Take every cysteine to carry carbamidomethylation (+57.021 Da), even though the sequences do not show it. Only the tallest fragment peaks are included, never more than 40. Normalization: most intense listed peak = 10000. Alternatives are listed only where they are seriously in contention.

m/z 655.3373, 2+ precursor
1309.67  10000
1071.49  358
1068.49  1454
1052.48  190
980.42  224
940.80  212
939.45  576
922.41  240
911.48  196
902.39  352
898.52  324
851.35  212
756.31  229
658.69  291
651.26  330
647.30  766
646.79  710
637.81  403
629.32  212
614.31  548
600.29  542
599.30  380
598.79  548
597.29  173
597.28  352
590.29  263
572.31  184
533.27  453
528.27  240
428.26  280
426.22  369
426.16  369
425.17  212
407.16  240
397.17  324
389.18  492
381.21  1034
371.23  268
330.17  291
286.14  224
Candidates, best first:
1) IKEDQVTDYAK (prob. 99%)
Modifications: none | Elemental formula: C57H92N14O21 | Intensity explained: 60% | Bond coverage: 6 of 10 | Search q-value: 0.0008
Ion assignments: 371.23 b3, 381.21 y3, 590.29 y10-NH3++, 597.29 y5, 598.79 y10++, 614.31 b5, 922.41 y8-NH3, 939.45 y8, 1068.49 y9, 1309.67 parent

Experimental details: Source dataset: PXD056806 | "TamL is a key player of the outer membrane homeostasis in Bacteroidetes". The analysed material came from Flavobacterium johnsoniae. Sample details: medium: CYE medium. Digested with trypsin. Analysis was carried out on timsTOF Pro.